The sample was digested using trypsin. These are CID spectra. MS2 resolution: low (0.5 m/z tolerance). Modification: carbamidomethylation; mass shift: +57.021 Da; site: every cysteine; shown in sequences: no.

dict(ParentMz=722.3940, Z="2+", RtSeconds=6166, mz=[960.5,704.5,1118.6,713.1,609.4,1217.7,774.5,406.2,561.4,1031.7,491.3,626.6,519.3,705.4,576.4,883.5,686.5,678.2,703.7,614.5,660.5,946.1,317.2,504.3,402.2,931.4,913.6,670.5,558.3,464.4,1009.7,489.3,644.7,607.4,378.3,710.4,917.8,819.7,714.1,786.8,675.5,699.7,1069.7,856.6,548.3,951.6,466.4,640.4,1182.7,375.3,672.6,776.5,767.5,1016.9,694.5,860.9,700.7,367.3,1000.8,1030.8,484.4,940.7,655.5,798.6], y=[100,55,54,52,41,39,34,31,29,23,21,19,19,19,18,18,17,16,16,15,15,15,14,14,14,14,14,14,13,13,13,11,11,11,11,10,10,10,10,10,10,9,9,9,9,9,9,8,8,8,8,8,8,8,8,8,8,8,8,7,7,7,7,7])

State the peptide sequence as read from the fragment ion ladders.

Given a precursor m/z of 722.3940 and a charge of 2+, the neutral mass equals 1442.773 Da.

The y ladder begins at 19.018 (water plus a proton) and is read from the C-terminus:
y? 375.3: +356.3 = a stretch that the mass alone does not identify
y? 504.3: +129.0 = E
y? 561.4: +57.1 = G
y? 660.5: +99.1 = V
y? 774.5: +114.0 = N
y? 960.5: +186.0 = W
y? 1031.7: +71.2 = A
y? 1118.6: +86.9 = S
y? 1217.7: +99.1 = V
Last y ion to MH+: 226.1 = a gap consistent with E + P, or L/I + L/I

b series, N-terminal end first, starting from the mass of a proton (1.007):
b? 484.4: +483.4 = a stretch that the mass alone does not identify
b? 670.5: +186.1 = W
b? 883.5: +213.0 = a gap consistent with G + R, or N + V
b? 940.7: +57.2 = G
b? 1069.7: +129.0 = E
b? 1182.7: +113.0 = L/I
Beyond the last b ion, up to the whole peptide (MH+, less water): 243.1 = a gap consistent with D + K/Q, or E + N, or G + W, or R + S

These steps get as far as (226.1 Da)VSAWNVGEL(243.1 Da), leaving the gaps open. Read L as L or I.

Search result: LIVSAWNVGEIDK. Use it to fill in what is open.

LI accounts for the 226.1 gap (calc. 226.168).
DK accounts for the 243.1 gap (calc. 243.122).
Whole peptide: calculated 1442.777 Da, measured 1442.773.

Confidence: secure, 99%
Fragment matches:
y3 +IDK 375.3
y4 +E 504.3
y5 +G 561.4
y6 +V 660.5
y7 +N 774.5
y8 +W 960.5
y9 +A 1031.7
y10 +S 1118.6
y11 +V 1217.7
y11++ 609.4
b5 484.4
b6 +W 670.5
b8 +NV 883.5
b9 +G 940.7
b10 +E 1069.7
b11 +I 1182.7
b5-H2O 466.4
b7-NH3 767.5
precursor-H2O++ 713.1